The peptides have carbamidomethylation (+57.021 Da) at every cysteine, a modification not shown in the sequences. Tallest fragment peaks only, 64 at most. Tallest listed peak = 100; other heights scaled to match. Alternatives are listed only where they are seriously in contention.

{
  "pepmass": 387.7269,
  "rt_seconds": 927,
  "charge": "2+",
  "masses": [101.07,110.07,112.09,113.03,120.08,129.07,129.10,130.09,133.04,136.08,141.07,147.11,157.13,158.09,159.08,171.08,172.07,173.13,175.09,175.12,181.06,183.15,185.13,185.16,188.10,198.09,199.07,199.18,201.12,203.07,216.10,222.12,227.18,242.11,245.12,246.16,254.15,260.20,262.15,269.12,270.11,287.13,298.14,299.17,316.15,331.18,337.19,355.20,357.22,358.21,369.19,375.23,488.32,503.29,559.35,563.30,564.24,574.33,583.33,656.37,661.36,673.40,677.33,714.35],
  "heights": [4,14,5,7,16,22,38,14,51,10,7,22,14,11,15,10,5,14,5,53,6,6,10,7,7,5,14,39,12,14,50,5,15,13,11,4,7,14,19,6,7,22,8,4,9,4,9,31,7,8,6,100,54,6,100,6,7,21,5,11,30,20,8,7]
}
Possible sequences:
  TNAILSR, confident
Elemental formula: C32H59N11O11; Error: -0.4 ppm; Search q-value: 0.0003; From protein: Golgin subfamily A member 4 (GOLGA4, Q13439); Neutral mass: 773.439 Da; Residues whose order the peaks leave open: none
Explained peaks:
imm. R-NH3: 112.09
AI-CO internal: 157.13
y1-NH3: 158.09
LS-CO internal: 173.13
y1: 175.12
AI internal: 185.13
a2: 188.10
b2-H2O: 198.09
b2-NH3: 199.07
IL-CO internal: 199.18
LS internal: 201.12
b2: 216.10
IL internal: 227.18
y2-NH3: 245.12
y2: 262.15
b3-H2O: 269.12
b3-NH3: 270.11
b3: 287.13
NAI internal: 299.17
y3-H2O: 357.22
y3-NH3: 358.21
y3: 375.23
y4: 488.32
y5: 559.35
y6-NH3: 656.37
y6: 673.40

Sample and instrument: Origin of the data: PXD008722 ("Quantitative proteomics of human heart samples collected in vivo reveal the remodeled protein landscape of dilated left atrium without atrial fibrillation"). In terms of species, the sample is from Homo sapiens. Conditions of this sample: material: right atrium biopsy; clinical group: mitral valve regurgitation; fraction: 2. Protease used: trypsin. Fragment spectra were generated by HCD and measured on Q Exactive.